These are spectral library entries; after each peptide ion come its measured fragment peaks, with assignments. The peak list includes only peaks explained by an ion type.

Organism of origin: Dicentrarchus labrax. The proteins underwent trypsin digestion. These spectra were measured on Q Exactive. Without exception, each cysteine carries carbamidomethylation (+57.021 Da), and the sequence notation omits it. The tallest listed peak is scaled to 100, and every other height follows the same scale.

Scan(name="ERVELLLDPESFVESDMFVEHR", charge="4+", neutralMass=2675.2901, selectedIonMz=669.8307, peakList=[
    (199.1078, 24, "internal PE-28"),
    (201.1234, 11, "internal VE-28"),
    (207.1125, 16, "internal SF-28"),
    (227.1027, 36, "internal PE"),
    (229.1185, 23, "internal VE"),
    (235.1076, 19, "internal SF"),
    (312.1775, 39, "y2"),
    (314.1346, 21, "internal PES"),
    (342.2016, 8, "internal VEL"),
    (441.2202, 43, "y3"),
    (461.2025, 10, "internal PESF"),
    (514.2623, 52, "b4"),
    (540.2883, 38, "y4"),
    (560.2720, 8, "internal PESFV"),
    (599.3519, 11, "a5"),
    (627.3455, 86, "b5"),
    (687.3579, 35, "y5"),
    (712.4336, 23, "a6"),
    (740.4294, 100, "b6"),
    (741.8350, 8, "y12^2+"),
    (818.3972, 35, "y6"),
    (825.5215, 18, "a7"),
    (853.5124, 24, "b7"),
    (854.8849, 9, "y14^2+"),
    (855.3857, 16, "y14^2+ iso1"),
    (933.4233, 14, "y7"),
    (968.5408, 80, "b8"),
    (1020.4576, 43, "y8"),
    (1149.5029, 46, "y9"),
    (1248.5665, 24, "y10"),
    (1482.6654, 15, "y12")
])
Match probability: 98%